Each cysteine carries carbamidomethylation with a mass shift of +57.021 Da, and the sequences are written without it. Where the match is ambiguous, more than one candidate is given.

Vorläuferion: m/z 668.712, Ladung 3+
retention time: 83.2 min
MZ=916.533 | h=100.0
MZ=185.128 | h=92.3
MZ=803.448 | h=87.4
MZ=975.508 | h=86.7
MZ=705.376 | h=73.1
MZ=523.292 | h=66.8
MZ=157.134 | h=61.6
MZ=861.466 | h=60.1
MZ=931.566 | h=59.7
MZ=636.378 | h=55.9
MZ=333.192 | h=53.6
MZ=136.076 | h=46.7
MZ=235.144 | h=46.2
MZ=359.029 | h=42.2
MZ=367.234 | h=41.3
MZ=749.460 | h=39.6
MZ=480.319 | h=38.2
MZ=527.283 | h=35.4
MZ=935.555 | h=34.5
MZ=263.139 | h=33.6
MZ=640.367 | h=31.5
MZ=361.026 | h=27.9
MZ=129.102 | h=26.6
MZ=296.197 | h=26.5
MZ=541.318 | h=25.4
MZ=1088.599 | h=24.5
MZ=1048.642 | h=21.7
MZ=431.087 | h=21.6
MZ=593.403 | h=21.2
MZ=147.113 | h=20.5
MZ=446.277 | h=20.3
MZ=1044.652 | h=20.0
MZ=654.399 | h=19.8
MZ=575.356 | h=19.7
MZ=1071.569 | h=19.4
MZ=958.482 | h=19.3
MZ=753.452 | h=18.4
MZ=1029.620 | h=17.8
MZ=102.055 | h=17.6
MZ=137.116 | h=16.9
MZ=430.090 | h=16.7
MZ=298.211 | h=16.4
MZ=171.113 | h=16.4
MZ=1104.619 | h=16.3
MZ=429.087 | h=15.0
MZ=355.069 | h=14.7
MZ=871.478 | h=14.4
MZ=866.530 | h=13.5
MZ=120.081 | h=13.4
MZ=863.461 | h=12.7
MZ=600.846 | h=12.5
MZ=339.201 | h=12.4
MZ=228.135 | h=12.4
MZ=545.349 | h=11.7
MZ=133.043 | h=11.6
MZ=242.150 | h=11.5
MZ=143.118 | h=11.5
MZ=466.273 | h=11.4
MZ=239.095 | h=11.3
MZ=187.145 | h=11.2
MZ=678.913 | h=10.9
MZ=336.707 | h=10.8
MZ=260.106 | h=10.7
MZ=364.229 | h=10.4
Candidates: {"VYLKAPMILNGVCVIWK": "99%"}
Mods: only the fixed ones
Cleavages seen: 13 of 16
Protein's organism: Homo sapiens
Peaks accounted for: 129.10 y1-H2O | 133.04 C(cam) immonium | 136.08 Y immonium | 147.11 y1 | 228.14 int. LN | 235.14 a2 | 260.11 int. VC | 263.14 b2 | 333.19 y2 | 336.71 b6²⁺ | 446.28 y3 | 545.35 y4 | 575.36 b5 | 600.85 b11²⁺ | 654.40 b6-H2O | 705.38 y5 | 803.45 b7 | 861.47 y7 | 916.53 b8 | 958.48 y8-NH3 | 975.51 y8 | 1029.62 b9 | 1071.57 y9-NH3 | 1088.60 y9

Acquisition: The material is from Homo sapiens. The sample: strain: Jurkat; extract: K-GG peptide immunoprecipitation; method: SILAC triple labelling (light/medium/heavy), basic reversed-phase fractionation; fraction: basic reversed-phase fraction 7. The proteins had been digested by trypsin. MS/MS fragmentation: HCD.